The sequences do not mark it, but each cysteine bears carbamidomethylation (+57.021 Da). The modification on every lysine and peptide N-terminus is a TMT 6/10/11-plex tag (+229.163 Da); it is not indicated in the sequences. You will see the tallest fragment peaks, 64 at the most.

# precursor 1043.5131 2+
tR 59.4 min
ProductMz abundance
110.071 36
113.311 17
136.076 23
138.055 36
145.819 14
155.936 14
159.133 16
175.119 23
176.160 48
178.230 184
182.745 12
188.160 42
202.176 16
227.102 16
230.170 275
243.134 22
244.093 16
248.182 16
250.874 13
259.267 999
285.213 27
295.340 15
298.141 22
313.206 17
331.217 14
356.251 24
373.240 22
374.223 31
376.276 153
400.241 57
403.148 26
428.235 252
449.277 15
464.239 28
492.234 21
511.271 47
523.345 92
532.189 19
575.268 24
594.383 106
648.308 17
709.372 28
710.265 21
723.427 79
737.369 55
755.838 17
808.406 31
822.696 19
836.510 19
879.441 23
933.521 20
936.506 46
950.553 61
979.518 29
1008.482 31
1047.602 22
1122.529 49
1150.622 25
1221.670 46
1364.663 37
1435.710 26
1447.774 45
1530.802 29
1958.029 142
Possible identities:
1) M[Oxidation]DM[Oxidation]PEAAENLEAFK - 0.99
Modifications: oxidation on M1 and oxidation on M3
Chemical formula: C84[13C]8H146N18[15N]2O30S2
Calculated monoisotopic mass: 2085.0164 Da
From protein: GTPase Obg (obg, P20964)
Residues: 284-297
Measured neutral mass: 2085.012 Da
Order not shown by the fragments: M1-D2, P4-E5, A6-E8
Peak identities:
* 230.170 = whole tag
* 376.276 = y1
* 428.235 = b2-CH4SO
* 464.239 = a2
* 492.234 = b2
* 523.345 = y2
* 575.268 = b3-CH4SO
* 594.383 = y3
* 723.427 = y4
* 836.510 = y5
* 933.521 = y6-NH3
* 950.553 = y6
* 1221.670 = y9
* 1447.774 = y11
* 1530.802 = y12-CH4SO

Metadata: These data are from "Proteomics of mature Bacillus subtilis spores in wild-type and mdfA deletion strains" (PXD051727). The specimen is from Bacillus subtilis PY79. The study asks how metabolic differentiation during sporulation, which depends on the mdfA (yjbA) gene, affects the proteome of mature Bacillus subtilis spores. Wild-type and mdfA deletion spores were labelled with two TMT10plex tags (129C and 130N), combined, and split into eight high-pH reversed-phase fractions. Sample conditions: strain: PY79; material: mature spores; extract: high pH reversed-phase peptide fraction; fraction: 1. Proteolysis was carried out with trypsin. What were the spectra measured on? Orbitrap Fusion.